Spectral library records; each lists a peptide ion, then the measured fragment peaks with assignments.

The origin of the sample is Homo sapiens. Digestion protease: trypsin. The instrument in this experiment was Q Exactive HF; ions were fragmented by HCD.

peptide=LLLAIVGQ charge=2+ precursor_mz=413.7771
- (70.066 9)
- (72.082 36) "imm. V"
- (75.056 4)
- (84.046 11) "imm. Q-NH3"
- (84.082 7)
- (86.097 100) "imm. L/I"
- (87.045 4)
- (89.061 4)
- (101.072 7) "imm. Q"
- (102.055 11)
- (104.072 3)
- (120.082 6)
- (128.532 2)
- (129.103 4) "VG-CO internal"
- (130.050 32) "y1-NH3"
- (130.085 3)
- (132.067 2)
- (133.087 2)
- (136.077 3)
- (143.118 3)
- (147.077 52) "y1"
- (147.106 3)
- (147.115 3)
- (148.078 3) "y1 isotope"
- (157.097 3) "VG internal"
- (157.134 3) "LA-CO internal"
- (169.061 3)
- (170.046 21)
- (171.113 2)
- (175.119 6)
- (185.130 16) "LA internal"
- (185.165 5) "IV-CO internal"
- (186.088 7) "y2-H2O"
- (186.803 2)
- (187.072 42) "y2-NH3"
- (199.181 42) "a2"
- (201.124 2)
- (204.099 55) "y2"
- (213.160 6) "IV internal"
- (220.135 8)
- (227.176 34) "b2"
- (253.193 5)
- (284.200 6) "AIV internal"
- (295.241 2)
- (298.214 41) "LLA internal"
- (301.495 3)
- (303.169 11) "y3"
- (304.162 2)
- (326.247 3)
- (340.260 19) "b3"
- (344.978 3)
- (352.271 3)
- (366.277 2)
- (369.287 3)
- (383.308 10)
- (396.236 3)
- (397.280 12) "LAIV internal"
- (411.298 32) "b4"
- (426.310 2)
- (454.313 4)
- (468.324 3)
- (482.371 2)
- (496.384 4)
- (524.376 4)
Reliability: near certain

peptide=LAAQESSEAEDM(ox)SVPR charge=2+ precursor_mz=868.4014
- (127.088 48)
- (129.103 40)
- (143.083 34)
- (155.083 42)
- (157.135 26) "a2"
- (171.078 75)
- (175.120 95) "y1"
- (185.129 50) "b2"
- (188.105 23)
- (200.104 39)
- (226.121 25)
- (258.110 33)
- (268.132 23)
- (271.145 23) "AAQ internal"
- (272.174 100) "y2"
- (273.189 23)
- (300.122 27)
- (388.220 25)
- (495.235 22)
- (605.311 20) "y5"
- (634.282 38)
- (665.320 31)
- (702.353 30)
- (706.856 25)
- (720.331 25) "y6"
- (727.347 33)
- (728.327 30)
- (730.364 33)
- (732.339 23)
- (741.333 23)
- (743.353 31)
- (754.332 22)
- (755.329 22)
- (756.349 21)
- (774.318 21)
- (775.341 27)
- (785.371 23)
- (797.385 21)
- (808.391 21)
- (811.398 25)
- (815.366 25)
- (821.392 27)
- (836.378 35)
- (837.396 26)
- (841.419 24)
- (849.379 43) "y7"
- (850.397 41)
- (856.405 40)
- (859.394 47) "precursor-H2O++"
- (860.395 47)
- (863.387 30)
- (920.430 52) "y8"
- (1013.471 28)
- (1049.473 39) "y9"
- (1071.507 76)
- (1072.487 61)
- (1136.500 55) "y10"
- (1159.530 56) "y11-CH4SO"
- (1203.519 26)
- (1223.535 72) "y11"
- (1224.521 43)
- (1288.568 30) "y12-CH4SO"
- (1352.571 59) "y12"
- (1353.544 34)
Reliability: near certain

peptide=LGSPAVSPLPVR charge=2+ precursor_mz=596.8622
- (84.045 13)
- (84.081 17)
- (86.097 100) "imm. L/I"
- (101.072 9)
- (102.056 12)
- (110.072 21)
- (120.082 43)
- (129.103 25)
- (130.086 10)
- (136.077 21)
- (141.103 10)
- (143.119 10) "a2"
- (144.077 8)
- (147.059 20)
- (147.114 15)
- (159.091 8)
- (169.097 20)
- (171.114 12) "b2"
- (173.129 9)
- (175.120 20) "y1"
- (183.149 11)
- (185.092 7)
- (193.099 10)
- (200.140 15)
- (201.124 10)
- (211.145 7)
- (215.139 7)
- (228.135 8)
- (232.141 8)
- (235.119 9)
- (238.120 14)
- (243.134 8)
- (258.149 9) "b3"
- (268.169 10) "PAV internal"
- (270.109 20)
- (277.163 9)
- (282.170 8)
- (321.161 53)
- (325.189 11)
- (330.695 10)
- (341.183 10)
- (355.198 8) "b4"
- (379.223 53)
- (434.247 10)
- (451.202 13)
- (468.291 23) "y9++"
- (563.329 12)
- (581.382 30) "y5"
- (589.315 7)
- (660.384 9)
- (663.328 7)
- (668.413 48) "y6"
- (676.346 8)
- (757.442 29)
- (767.483 28) "y7"
- (768.466 8)
- (820.440 8)
- (822.424 9)
- (823.434 14)
- (838.525 15) "y8"
- (935.571 16) "y9"
- (936.560 8)
- (967.564 12)
- (1094.535 9)
Reliability: near certain

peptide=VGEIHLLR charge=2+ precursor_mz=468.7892
- (70.066 33)
- (72.082 63) "imm. V"
- (74.061 10)
- (84.045 14) "imm. E-H2O"
- (84.082 21)
- (86.061 3)
- (86.097 100) "imm. L/I"
- (87.056 7)
- (88.040 8)
- (101.071 8)
- (102.056 14) "imm. E"
- (110.072 18) "imm. H"
- (120.082 41)
- (122.082 4)
- (129.103 28) "a2"
- (130.086 12)
- (136.076 36)
- (141.103 4)
- (143.046 3)
- (143.119 12)
- (147.113 21)
- (157.099 8) "b2"
- (158.094 4) "y1-NH3"
- (171.079 3)
- (171.114 5)
- (173.129 3)
- (175.120 22) "y1"
- (182.045 11)
- (185.167 3)
- (187.072 3) "GE internal"
- (187.146 5)
- (197.130 7)
- (199.182 3)
- (201.125 4)
- (207.114 4)
- (215.141 3)
- (223.109 4)
- (244.168 4)
- (249.125 3)
- (258.146 3) "a3"
- (269.678 9) "y4++"
- (272.172 5)
- (274.189 5)
- (286.141 11) "b3"
- (288.205 7) "y2"
- (294.180 3)
- (324.192 3)
- (326.219 5) "y5++"
- (401.294 8) "y3"
- (413.769 4)
- (419.254 16) "y7++"
- (451.248 4)
- (460.243 11)
- (533.313 8)
- (538.352 16) "y4"
- (539.345 4)
- (586.318 4)
- (647.340 4)
- (651.441 5) "y5"
- (673.419 5)
- (767.401 3)
- (772.422 3)
- (824.430 4)
- (837.496 8) "y7"
Reliability: near certain

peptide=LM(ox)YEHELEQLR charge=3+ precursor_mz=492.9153
- (102.056 43) "imm. E"
- (110.072 72) "imm. H"
- (120.081 47)
- (129.067 36)
- (129.103 45)
- (131.118 24)
- (136.077 65) "imm. Y"
- (143.082 14)
- (143.119 26)
- (147.113 19)
- (171.077 17)
- (175.120 100) "y1"
- (180.103 52)
- (181.099 24)
- (187.072 17)
- (197.129 21) "b2-CH4SO"
- (199.183 14)
- (201.125 14)
- (215.139 18)
- (225.123 15)
- (242.150 31)
- (249.150 40)
- (258.105 15)
- (275.174 13)
- (288.203 13) "y2"
- (303.179 79)
- (304.170 14)
- (334.182 42)
- (400.231 19)
- (418.212 20)
- (451.235 56)
- (462.750 25) "y7++"
- (463.246 21)
- (480.258 17)
- (497.286 23)
- (531.294 48)
- (532.281 17)
- (545.306 21) "y4"
- (554.308 28)
- (564.314 52)
- (565.324 15)
- (588.341 16)
- (608.813 14) "y9++"
- (630.364 28)
- (632.335 16)
- (650.325 14) "y10-CH4SO++"
- (658.386 38) "y5"
- (667.352 74)
- (668.366 20)
- (682.330 24) "y10++"
- (698.321 26)
- (715.425 17)
- (721.400 16)
- (727.383 59)
- (728.376 23)
- (745.412 41)
- (759.421 14)
- (787.431 23) "y6"
- (811.409 14)
- (856.437 20)
- (873.466 25)
- (889.449 14)
- (913.440 22)
- (924.512 14)
Reliability: near certain